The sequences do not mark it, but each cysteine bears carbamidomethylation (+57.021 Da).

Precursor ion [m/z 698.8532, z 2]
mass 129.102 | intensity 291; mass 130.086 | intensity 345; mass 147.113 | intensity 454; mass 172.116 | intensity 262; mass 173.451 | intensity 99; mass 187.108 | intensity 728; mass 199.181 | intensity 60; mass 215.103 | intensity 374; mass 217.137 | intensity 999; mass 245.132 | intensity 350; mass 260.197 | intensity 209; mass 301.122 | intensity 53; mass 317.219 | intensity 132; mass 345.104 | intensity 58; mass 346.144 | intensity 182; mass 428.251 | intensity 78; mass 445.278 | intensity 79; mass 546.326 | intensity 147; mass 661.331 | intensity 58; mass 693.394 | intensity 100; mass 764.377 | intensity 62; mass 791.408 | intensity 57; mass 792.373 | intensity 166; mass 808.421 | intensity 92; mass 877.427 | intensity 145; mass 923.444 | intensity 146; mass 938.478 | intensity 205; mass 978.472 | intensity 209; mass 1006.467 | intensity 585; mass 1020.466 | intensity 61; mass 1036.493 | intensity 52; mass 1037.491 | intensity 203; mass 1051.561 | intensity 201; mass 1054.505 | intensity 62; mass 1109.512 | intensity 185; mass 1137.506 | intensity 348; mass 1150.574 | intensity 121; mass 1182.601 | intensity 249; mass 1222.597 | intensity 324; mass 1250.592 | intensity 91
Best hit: DVMLFRDEMLK (0.99)
Elemental formula: C61H101N15O18S2
Theoretical neutral mass: 1395.6890 Da
Precursor error: +2.0 ppm
Explained intensity: 60%
Cleavages seen: 8 of 10
From protein: Methyltransferase domain protein (HMPREF0397_0624, D5RBN9)
Peak annotations: {"y1-H2O": 129.102, "y1-NH3": 130.086, "y1": 147.113, "a2": 187.108, "b2": 215.103, "y2": 260.197, "b3": 346.144, "y6": 791.408, "b7": 877.427, "y7": 938.478, "a8": 978.472, "b8": 1006.467, "y8": 1051.561, "a9": 1109.512, "b9": 1137.506, "y9": 1182.601, "a10": 1222.597, "b10": 1250.592}
Probably co-isolated: MLLNDDFTQGLK (2+), giving b2 245.132, y3 317.219, y4 445.278, y5 546.326, y6 693.394, y7 808.421, y8 923.444, y9 1037.491, y10 1150.574

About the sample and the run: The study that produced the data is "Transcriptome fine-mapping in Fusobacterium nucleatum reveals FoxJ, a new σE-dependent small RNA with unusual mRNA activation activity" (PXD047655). The sample under study is from Fusobacterium nucleatum subsp. nucleatum ATCC 23726. The sample: strain: ATCC 23726; material: cells; genome: NZ_CP028109.1. The protein sample was treated with trypsin for digestion. Instrument used: Orbitrap Fusion. Fragmentation used: HCD.